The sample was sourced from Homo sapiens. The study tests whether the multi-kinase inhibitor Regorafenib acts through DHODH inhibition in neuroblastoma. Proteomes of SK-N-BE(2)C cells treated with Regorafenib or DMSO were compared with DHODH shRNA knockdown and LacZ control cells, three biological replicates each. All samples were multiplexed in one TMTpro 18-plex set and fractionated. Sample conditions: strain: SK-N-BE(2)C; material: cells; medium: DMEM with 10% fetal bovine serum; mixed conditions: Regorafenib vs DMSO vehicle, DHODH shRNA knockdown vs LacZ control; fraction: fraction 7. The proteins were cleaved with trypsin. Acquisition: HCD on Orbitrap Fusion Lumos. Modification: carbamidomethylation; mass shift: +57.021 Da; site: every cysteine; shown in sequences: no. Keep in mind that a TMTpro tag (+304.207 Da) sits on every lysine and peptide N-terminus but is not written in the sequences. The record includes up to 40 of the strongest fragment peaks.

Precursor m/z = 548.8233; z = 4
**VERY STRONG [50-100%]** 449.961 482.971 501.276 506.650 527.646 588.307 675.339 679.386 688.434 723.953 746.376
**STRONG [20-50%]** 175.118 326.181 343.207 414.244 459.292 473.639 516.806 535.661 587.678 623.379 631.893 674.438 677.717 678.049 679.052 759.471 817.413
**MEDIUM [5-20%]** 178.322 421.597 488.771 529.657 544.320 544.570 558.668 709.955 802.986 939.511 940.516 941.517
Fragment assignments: y1 +R (175.118) | y3 +PA (343.207) | y4 +A (414.244) | y5 +S (501.276) | y6 +S (588.307) | y7 +S (675.339) | y8 +A (746.376) | y9 +A (817.413) | b7²⁺ (631.893) | b7³⁺ (421.597) | b8²⁺ +L (688.434) | b8³⁺ (459.292) | b9²⁺ +A (723.953) | b9³⁺ (482.971) | b10²⁺ +A (759.471) | b10³⁺ (506.650) | b11²⁺ +S (802.986) | b11³⁺ (535.661) | y3-NH3 (326.181) | b7-NH3²⁺ (623.379) | prec-H2O⁴⁺ (544.320) | prec-NH3⁴⁺ (544.570)
Shortlist:
#1 RKPASGGLAASSSAPAR [near certain]
Chemical formula: C81[13C]14H164N26[15N]4O28 | Precursor error: -1.9 ppm | Bonds covered: 9 of 16 | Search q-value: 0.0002 | Protein match: DNA mismatch repair protein Msh3 (MSH3, P20585) | Order not fixed by the main ion series: R1-G7, P15-A16